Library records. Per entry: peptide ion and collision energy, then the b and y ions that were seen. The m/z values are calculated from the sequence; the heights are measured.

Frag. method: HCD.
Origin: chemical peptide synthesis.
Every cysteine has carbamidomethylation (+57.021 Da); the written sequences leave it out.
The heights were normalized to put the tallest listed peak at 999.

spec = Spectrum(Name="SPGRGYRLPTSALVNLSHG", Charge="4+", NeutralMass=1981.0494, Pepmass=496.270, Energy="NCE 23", mzs=[207.11, 213.10, 264.13, 300.13, 313.67, 370.21, 391.54, 413.21, 415.22, 452.92, 527.26, 543.30, 586.81, 622.33, 626.33, 632.35, 678.87, 728.41, 739.41, 785.43], intensities=[8, 54, 30, 89, 60, 14, 9, 86, 24, 13, 397, 14, 95, 745, 167, 8, 999, 128, 17, 56], assignment=["y4++", "y2", "y5++", "y3", "y6++", "y7++", "b11+++", "y4", "b12+++", "b13+++", "y5", "b10++", "b11++", "b12++", "y6", "y18+++", "b13++", "b14++", "y7", "b15++"])

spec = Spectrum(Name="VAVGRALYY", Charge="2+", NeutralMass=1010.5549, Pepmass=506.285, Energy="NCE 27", mzs=[171.11, 182.08, 270.18, 334.22, 345.14, 415.75, 421.23, 456.75, 483.30, 554.34, 667.42, 685.37, 742.39, 830.49, 841.46, 912.49], intensities=[439, 372, 32, 20, 186, 15, 87, 20, 23, 33, 439, 14, 425, 431, 999, 408], assignment=["b2", "y1", "b3", "b7++", "y2", "b8++", "y7++", "y8++", "b5", "b6", "b7", "y5", "y6", "b8", "y7", "y8"])

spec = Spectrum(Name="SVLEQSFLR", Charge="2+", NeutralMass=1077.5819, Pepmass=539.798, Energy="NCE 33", mzs=[175.12, 187.11, 288.20, 300.19, 325.68, 390.21, 429.23, 435.27, 446.75, 522.30, 557.29, 650.36, 779.40, 892.49, 991.56], intensities=[155, 497, 67, 87, 18, 5, 23, 81, 25, 307, 3, 666, 750, 999, 6], assignment=["y1", "b2", "y2", "b3", "y5++", "y6++", "b4", "y3", "y7++", "y4", "b5", "y5", "y6", "y7", "y8"])

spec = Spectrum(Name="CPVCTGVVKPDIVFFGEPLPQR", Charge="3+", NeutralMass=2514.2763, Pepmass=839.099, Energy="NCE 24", mzs=[175.12, 357.16, 400.23, 607.29, 610.37, 663.83, 709.38, 713.37, 739.41, 786.90, 796.43, 821.95, 860.43, 873.40, 943.50, 949.53, 953.47, 1000.05, 1001.49, 1080.07, 1090.57, 1189.64, 1514.80], intensities=[189, 401, 312, 228, 910, 196, 137, 415, 221, 303, 999, 260, 299, 577, 565, 185, 218, 199, 220, 220, 597, 227, 240], assignment=["y1", "b3", "y3", "b11++", "y5", "b12++", "y12++", "b13++", "y6", "b14++", "y7", "y14++", "b15++", "b8", "y8", "y17++", "b17++", "y18++", "b9", "y19++", "y9", "y10", "y13"])

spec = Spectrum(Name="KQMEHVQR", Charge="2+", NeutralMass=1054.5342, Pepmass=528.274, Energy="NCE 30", mzs=[175.12, 257.16, 303.18, 388.20, 400.20, 402.25, 464.23, 517.24, 539.30, 654.30, 668.35, 753.37, 799.39, 881.43, 927.45], intensities=[211, 56, 96, 29, 70, 79, 206, 22, 265, 28, 261, 81, 999, 76, 577], assignment=["y1", "b2", "y2", "b3", "y6++", "y3", "y7++", "b4", "y4", "b5", "y5", "b6", "y6", "b7", "y7"])

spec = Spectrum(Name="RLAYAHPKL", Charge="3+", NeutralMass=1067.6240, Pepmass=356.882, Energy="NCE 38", mzs=[132.10, 260.20, 270.19, 341.23, 357.25, 504.29, 575.33, 712.39], intensities=[283, 669, 502, 914, 416, 999, 850, 182], assignment=["y1", "y2", "b2", "b3", "y3", "b4", "b5", "b6"])

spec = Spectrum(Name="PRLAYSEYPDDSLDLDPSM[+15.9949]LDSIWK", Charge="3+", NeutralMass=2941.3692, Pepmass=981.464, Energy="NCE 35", mzs=[147.11, 254.16, 333.19, 367.25, 409.21, 438.28, 446.28, 490.75, 533.31, 546.77, 601.35, 604.29, 648.34, 654.30, 688.38, 697.81, 761.42, 811.87, 817.42, 908.45, 980.48, 995.49, 1092.54, 1192.56, 1207.57, 1307.59, 1320.65, 1394.62, 1435.68, 1622.73, 1850.84], intensities=[113, 88, 298, 34, 29, 84, 59, 26, 214, 291, 149, 53, 112, 59, 80, 64, 109, 156, 849, 52, 999, 139, 513, 108, 182, 227, 53, 93, 60, 141, 82], assignment=["y1", "b2", "y2", "b3", "b7++", "b4", "y3", "b8++", "y4", "y9++", "b5", "y10++", "y5", "b11++", "b6", "b12++", "y6", "b14++", "b7", "y7", "b8", "y8", "y9", "b10", "y10", "b11", "y11", "b12", "y12", "b14", "b16"])

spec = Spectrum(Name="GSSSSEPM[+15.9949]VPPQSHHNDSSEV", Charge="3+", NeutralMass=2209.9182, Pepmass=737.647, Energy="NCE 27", mzs=[118.09, 145.06, 232.09, 247.13, 319.12, 334.16, 535.20, 618.77, 632.25, 650.26, 667.29, 716.83, 779.29, 781.34, 787.32, 790.34, 838.87, 878.36, 903.39, 924.38, 946.91, 975.41, 990.42, 1011.41, 1033.94, 1047.43, 1236.52, 1333.58, 1432.65], intensities=[68, 87, 17, 17, 25, 10, 41, 26, 10, 15, 443, 48, 20, 28, 31, 32, 999, 44, 44, 15, 154, 24, 122, 46, 129, 36, 63, 410, 21], assignment=["y1", "b2", "b3", "y2", "b4", "y3", "b6", "y11++", "b7", "y6", "y12++", "y13++", "b8", "b15++", "y7", "y14++", "y15++", "b9", "y16++", "y8", "y17++", "b10", "y18++", "y9", "y19++", "b20++", "y11", "y12", "y13"])

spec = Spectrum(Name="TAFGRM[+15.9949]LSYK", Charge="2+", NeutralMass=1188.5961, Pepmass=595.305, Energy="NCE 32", mzs=[147.11, 173.09, 310.18, 320.16, 397.20, 397.21, 435.73, 440.72, 509.26, 510.29, 522.25, 533.28, 544.78, 657.33, 680.32, 793.40, 813.43, 870.45, 880.43, 1017.52, 1043.50, 1088.56], intensities=[999, 859, 691, 60, 397, 397, 67, 62, 781, 75, 45, 134, 337, 36, 93, 208, 23, 219, 595, 329, 389, 25], assignment=["y1", "b2", "y2", "b3", "b7++", "y3", "y7++", "b8++", "y8++", "y4", "b9++", "b5", "y9++", "y5", "b6", "b7", "y6", "y7", "b8", "y8", "b9", "y9"])

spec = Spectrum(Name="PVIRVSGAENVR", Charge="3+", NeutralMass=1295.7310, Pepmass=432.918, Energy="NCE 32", mzs=[175.12, 197.13, 233.66, 274.19, 283.19, 294.66, 310.21, 326.71, 355.22, 388.23, 390.74, 455.26, 466.31, 494.27, 517.27, 550.81, 561.82, 565.38, 588.31, 600.35, 645.33, 652.41, 709.44, 732.36, 780.47, 831.43, 909.52, 1023.56], intensities=[77, 42, 27, 9, 6, 3, 3, 9, 7, 56, 3, 6, 6, 50, 47, 764, 3, 4, 19, 999, 46, 4, 22, 69, 13, 69, 11, 5], assignment=["y1", "b2", "b4++", "y2", "b5++", "y5++", "b3", "b6++", "b7++", "y3", "b8++", "b9++", "b4", "y9++", "y4", "y10++", "b11++", "b5", "y5", "y11++", "y6", "b6", "b7", "y7", "b8", "y8", "b9", "b10"])

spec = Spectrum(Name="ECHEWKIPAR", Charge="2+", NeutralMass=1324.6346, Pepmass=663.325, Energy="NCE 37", mzs=[175.12, 290.08, 343.21, 427.14, 456.29, 518.79, 556.18, 584.39, 598.80, 742.26, 770.47, 899.51, 1036.57], intensities=[586, 49, 821, 384, 401, 160, 184, 505, 95, 68, 999, 626, 207], assignment=["y1", "b2", "y3", "b3", "y4", "y8++", "b4", "y5", "y9++", "b5", "y6", "y7", "y8"])

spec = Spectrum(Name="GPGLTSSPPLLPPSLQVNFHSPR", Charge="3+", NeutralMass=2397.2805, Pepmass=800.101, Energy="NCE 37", mzs=[155.08, 175.12, 212.10, 359.20, 426.23, 496.26, 641.34, 689.86, 757.37, 856.44, 907.49, 984.50, 1097.59, 1184.62, 1281.67, 1378.72], intensities=[173, 426, 440, 149, 123, 163, 260, 837, 278, 291, 211, 275, 214, 207, 614, 999], assignment=["b2", "y1", "b3", "y3", "b5", "y4", "y11++", "y12++", "y6", "y7", "b10", "y8", "y9", "y10", "y11", "y12"])